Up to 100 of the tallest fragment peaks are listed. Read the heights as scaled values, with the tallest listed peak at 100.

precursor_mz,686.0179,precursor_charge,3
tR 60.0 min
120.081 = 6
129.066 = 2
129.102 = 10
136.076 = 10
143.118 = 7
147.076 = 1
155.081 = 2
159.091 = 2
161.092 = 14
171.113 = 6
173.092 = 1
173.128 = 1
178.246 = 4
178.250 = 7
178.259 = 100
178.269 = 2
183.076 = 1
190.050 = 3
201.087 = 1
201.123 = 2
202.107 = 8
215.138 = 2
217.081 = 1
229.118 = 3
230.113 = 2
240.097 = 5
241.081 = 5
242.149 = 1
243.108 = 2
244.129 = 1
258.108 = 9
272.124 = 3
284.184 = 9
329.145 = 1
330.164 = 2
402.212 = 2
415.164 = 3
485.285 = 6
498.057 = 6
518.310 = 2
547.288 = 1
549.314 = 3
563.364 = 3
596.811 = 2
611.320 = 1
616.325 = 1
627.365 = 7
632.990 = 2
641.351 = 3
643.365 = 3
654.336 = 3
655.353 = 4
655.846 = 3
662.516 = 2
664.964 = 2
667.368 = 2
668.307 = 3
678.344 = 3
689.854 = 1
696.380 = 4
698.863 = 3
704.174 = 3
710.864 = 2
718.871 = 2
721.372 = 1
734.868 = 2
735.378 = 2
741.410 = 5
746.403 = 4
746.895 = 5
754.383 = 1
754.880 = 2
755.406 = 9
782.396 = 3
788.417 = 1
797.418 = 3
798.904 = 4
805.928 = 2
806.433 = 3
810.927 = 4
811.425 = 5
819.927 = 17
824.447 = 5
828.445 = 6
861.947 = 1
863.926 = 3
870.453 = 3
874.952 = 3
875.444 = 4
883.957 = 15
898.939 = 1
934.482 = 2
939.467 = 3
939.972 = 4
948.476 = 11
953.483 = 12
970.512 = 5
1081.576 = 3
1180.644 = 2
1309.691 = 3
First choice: AVIQHFQEKVESLEQEAA (very high)
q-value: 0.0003; Protein match: Amyloid-beta precursor protein (APP, P05067); Protein's organism: Homo sapiens; Observed mass: 2055.032 Da; Order not shown by the fragments: A1-V2, I3-H5
Assigned peaks: 819.927 = b14++, 883.957 = b15++, 161.092 = y2, 953.483 = b8, 948.476 = b16++, 755.406 = b13++, 143.118 = a2, 171.113 = b2, 120.081 = immonium F, 824.447 = b7, 746.895 = b13-NH3++, 811.425 = b14-H2O++ isotope, 875.444 = b15-NH3++, 939.972 = b16-NH3++, 810.927 = b14-H2O++, 696.380 = b6, 746.403 = b13-H2O++, 655.353 = b11++, 874.952 = b15-H2O++, 698.863 = b12++, 939.467 = b16-H2O++, 1309.691 = b11, 549.314 = b5, 272.124 = y3-H2O, 1081.576 = b9, 806.433 = b7-H2O, 1180.644 = b10, 330.164 = internal ESL, 329.145 = internal QEA, 689.854 = b12-H2O++

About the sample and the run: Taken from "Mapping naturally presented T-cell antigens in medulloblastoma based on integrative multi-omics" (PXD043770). The sample was taken from Homo sapiens. Sample conditions: material: brain tumor tissue; clinical group: medulloblastoma; extract: HLA class II immunoprecipitation (Tü39 and L243). No protease was used to prepare these peptides. Fragmentation by HCD; spectra measured on Orbitrap Fusion Lumos.